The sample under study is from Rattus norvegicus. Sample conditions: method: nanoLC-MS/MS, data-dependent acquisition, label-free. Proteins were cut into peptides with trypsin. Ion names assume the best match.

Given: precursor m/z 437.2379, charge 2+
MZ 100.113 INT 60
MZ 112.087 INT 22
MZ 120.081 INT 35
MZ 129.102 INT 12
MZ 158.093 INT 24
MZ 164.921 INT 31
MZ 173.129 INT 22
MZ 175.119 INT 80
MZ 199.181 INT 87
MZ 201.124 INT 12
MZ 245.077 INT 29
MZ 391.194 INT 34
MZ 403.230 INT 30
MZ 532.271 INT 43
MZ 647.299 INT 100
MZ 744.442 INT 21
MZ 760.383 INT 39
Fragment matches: 112.087 = immonium R-NH3 | 158.093 = y1-NH3 | 175.119 = y1 | 199.181 = a2 | 245.077 = DE internal | 403.230 = y3 | 532.271 = y4 | 647.299 = y5 | 760.383 = y6
First choice: LLDELN(deam)R (prob. 98%)
Elemental formula: C37H64N10O14
Calculated monoisotopic mass: 872.4603 Da
Mass error: +1.0 ppm
Explained intensity: 67%
Backbone bonds with an ion: 5 of 6
Protein match: Deoxyribonuclease-1 (Dnase1, P21704)
Measured neutral mass: 872.461 Da
Residues whose order the peaks leave open: L5-N6